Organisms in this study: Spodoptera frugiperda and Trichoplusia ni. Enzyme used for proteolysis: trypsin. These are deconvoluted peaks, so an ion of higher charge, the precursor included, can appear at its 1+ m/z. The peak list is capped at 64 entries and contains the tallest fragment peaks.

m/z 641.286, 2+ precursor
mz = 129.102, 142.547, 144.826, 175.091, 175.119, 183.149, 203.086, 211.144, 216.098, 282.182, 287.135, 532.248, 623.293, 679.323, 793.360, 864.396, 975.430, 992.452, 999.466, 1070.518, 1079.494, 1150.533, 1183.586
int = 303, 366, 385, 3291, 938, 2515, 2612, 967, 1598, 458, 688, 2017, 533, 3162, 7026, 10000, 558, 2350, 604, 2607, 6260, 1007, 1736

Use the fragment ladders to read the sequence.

Taking the precursor at m/z 641.286 with its charge of 2+, we get a neutral mass of 1280.557 Da.

y series, reading in from the C-terminus, initial value water plus a proton (19.018):
y1 175.119: +156.101 = R
y? 532.248: +357.129 = an unassigned stretch
y? 679.323: +147.075 = F
y? 793.360: +114.037 = N
y? 864.396: +71.036 = A
y? 992.452: +128.056 = Q
y? 1079.494: +87.042 = S
y? 1150.533: +71.039 = A
Interval from the last y ion to the full peptide (MH+): 131.03 = M

These steps get as far as MASQANF(357.129 Da)R, leaving the gaps open.

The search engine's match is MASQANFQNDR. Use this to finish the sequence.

Gap 357.129 -> QND (357.128)
Whole peptide: calculated 1280.557 Da, measured 1280.557.

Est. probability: 99%
Fragment matches: y1 175.119 | y4 532.248 | y5 679.323 | y6 793.360 | y7 864.396 | y8 992.452 | y9 1079.494 | y10 1150.533 | b2 203.086 | y8-NH3 975.430 | a2 175.091 | int. SQ 216.098 | int. ASQ 287.135